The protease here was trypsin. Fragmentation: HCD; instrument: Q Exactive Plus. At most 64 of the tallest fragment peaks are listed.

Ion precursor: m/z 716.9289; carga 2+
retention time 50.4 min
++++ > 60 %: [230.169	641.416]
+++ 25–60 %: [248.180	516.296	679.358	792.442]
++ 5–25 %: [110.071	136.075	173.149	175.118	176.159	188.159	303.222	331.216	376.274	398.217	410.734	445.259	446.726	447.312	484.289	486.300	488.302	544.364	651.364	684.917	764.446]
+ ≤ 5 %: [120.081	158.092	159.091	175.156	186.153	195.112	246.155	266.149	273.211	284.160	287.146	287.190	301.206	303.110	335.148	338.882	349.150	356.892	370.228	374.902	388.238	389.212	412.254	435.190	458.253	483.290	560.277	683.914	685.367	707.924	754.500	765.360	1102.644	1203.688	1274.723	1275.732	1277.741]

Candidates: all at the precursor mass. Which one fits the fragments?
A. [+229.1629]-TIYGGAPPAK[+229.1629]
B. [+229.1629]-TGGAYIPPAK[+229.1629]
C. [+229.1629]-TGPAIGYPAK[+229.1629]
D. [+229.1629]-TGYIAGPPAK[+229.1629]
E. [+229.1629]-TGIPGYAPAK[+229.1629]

B fits best.

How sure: very strong
Ions assigned:
136.075,imm. Y
195.112,internal PP
230.169,whole tag
266.149,internal PPA
303.222,a(1)
331.216,b(1)
349.150,internal GGAY
370.228,b(2)-18
376.274,y(1)
388.238,b(2)
445.259,b(3)
447.312,y(2)
488.302,a(4)
516.296,b(4)
544.364,y(3)
641.416,y(4)
651.364,a(5)
679.358,b(5)
707.924,precursor-18^2
754.500,y(5)
764.446,a(6)
792.442,b(6)
1102.644,y(9)